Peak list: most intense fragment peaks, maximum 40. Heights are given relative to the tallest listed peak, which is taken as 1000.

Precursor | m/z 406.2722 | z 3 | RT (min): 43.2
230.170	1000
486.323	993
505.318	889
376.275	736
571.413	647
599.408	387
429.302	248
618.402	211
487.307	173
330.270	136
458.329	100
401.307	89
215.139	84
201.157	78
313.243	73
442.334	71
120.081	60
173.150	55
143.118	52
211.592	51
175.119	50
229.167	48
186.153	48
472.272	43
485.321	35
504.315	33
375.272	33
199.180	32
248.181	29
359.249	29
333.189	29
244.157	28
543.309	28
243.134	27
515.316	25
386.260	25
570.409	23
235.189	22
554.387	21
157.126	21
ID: K(+229.16)AGLLEK(+229.16) [80%]
Fragment assignments:
230.170	1000 (intact tag)
486.323	993 (b3)
505.318	889 (y2)
376.275	736 (y1)
571.413	647 (a4)
599.408	387 (b4)
429.302	248 (b2)
618.402	211 (y3)
487.307	173 (y2-H2O)
330.270	136 (a1)
458.329	100 (a3)
401.307	89 (a2)
215.139	84 (internal LE-CO)
201.157	78 (unknown)
313.243	73 (unknown)
442.334	71 (unknown)
120.081	60 (unknown)
173.150	55 (unknown)
143.118	52 (unknown)
211.592	51 (unknown)
175.119	50 (unknown)
229.167	48 (unknown)
186.153	48 (unknown)
472.272	43 (unknown)
485.321	35 (unknown)
504.315	33 (unknown)
375.272	33 (unknown)
199.180	32 (unknown)
248.181	29 (unknown)
359.249	29 (y1-NH3)
333.189	29 (unknown)
244.157	28 (y2-H2O 2+)
543.309	28 (unknown)
243.134	27 (internal LE)
515.316	25 (unknown)
386.260	25 (unknown)
570.409	23 (unknown)
235.189	22 (unknown)
554.387	21 (unknown)
157.126	21 (unknown)

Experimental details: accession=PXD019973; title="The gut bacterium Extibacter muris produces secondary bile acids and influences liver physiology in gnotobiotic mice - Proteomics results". The analysed material came from Mus musculus. Experimental condition: material: liver. Proteolytic enzyme: trypsin. Instrument = Q Exactive HF.